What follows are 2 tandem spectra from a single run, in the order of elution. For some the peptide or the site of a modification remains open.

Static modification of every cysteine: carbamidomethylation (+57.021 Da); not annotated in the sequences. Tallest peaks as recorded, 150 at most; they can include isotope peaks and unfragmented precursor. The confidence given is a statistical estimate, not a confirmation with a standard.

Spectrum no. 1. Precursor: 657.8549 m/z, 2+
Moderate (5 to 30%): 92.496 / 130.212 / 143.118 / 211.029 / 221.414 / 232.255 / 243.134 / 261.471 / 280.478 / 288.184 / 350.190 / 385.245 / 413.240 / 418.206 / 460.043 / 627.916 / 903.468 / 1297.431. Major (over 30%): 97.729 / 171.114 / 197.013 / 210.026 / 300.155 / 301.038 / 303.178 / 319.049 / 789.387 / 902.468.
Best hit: LGELLGNLSN(deam)AGR (98%)
Elemental formula: C55H95N17O20 | Backbone bonds with an ion: 6 of 12 | From protein: Uncharacterized protein (CHLRE_03g145867v5, A0A2K3DVD3) | Residues: 843-855 | Residues whose order the peaks leave open: L1-G2, G6-S9, A11-R13
Peak labels: b3 = 300.155; y8 = 789.387; y3 = 303.178; y9 = 902.468; b2 = 171.114; b4 = 413.240; internal EL = 243.134; y4 = 418.206; a2 = 143.118; a4 = 385.245; y9 M+1 = 903.468

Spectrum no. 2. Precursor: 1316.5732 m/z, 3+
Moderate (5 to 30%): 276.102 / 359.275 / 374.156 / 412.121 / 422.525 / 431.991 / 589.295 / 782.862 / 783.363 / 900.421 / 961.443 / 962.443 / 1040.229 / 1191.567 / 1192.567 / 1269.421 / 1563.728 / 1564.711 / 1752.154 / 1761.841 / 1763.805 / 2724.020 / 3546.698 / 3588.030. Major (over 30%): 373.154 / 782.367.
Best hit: NQM(ox)FSGAAGNSACTGQCVEQAPTPPASSYPAEYKPPC isolated at M+1 (55%)
Peak labels: y3 = 373.154; y14²⁺ = 782.367; y8 = 961.443; y14²⁺ M+1 = 782.862; y2 = 276.102; y3 M+1 = 374.156; y8 M+1 = 962.443; y16 = 1761.841; y14²⁺ M+2 = 783.363; y14 = 1563.728

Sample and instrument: The origin of the sample is Chlamydomonas reinhardtii. The protease here was trypsin. These spectra were measured on Q Exactive.